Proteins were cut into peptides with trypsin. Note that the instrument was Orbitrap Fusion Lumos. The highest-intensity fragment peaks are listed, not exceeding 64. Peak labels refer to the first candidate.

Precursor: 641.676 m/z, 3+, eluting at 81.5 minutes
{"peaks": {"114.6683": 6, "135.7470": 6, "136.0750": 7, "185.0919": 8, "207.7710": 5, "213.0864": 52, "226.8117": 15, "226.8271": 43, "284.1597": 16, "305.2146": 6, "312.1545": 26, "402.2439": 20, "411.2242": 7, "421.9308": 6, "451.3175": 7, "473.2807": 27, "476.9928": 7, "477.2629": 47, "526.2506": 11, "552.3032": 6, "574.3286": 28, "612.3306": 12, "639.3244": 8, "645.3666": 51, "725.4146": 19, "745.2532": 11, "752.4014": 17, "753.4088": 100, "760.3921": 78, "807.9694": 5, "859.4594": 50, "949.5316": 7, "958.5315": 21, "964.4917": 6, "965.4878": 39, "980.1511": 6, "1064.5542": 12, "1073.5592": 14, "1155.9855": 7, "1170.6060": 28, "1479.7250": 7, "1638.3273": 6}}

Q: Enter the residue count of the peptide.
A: A total of 16 residues.

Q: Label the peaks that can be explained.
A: 136.08 is Y immonium | 185.09 is internal-PD-CO | 213.09 is internal-PD | 305.21 is intact tag | 312.15 is internal-PDV | 402.24 is y4 | 411.22 is internal-PDVV | 473.28 is y5 | 477.26 is b2 | 526.25 is internal-PDVVD | 574.33 is y6 | 612.33 is a3 | 645.37 is y7 | 725.41 is a4 | 753.41 is b4 | 760.39 is y8 | 859.46 is y9 | 958.53 is y10 | 965.49 is b6 | 1064.55 is b7 | 1073.56 is y11 | 1170.61 is y12

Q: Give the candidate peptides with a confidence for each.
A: {"(+304.21)-GDYLPDVVDATAGLGR": "99%"}

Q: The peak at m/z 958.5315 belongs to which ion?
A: What appears at m/z 958.5315 is y10, namely the last 10 residues (VVDATAGLGR), charge 1+.

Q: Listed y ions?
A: y4, y5, y6, y7, y8, y9, y10, y11 and y12.

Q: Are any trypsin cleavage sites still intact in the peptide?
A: The peptide contains none.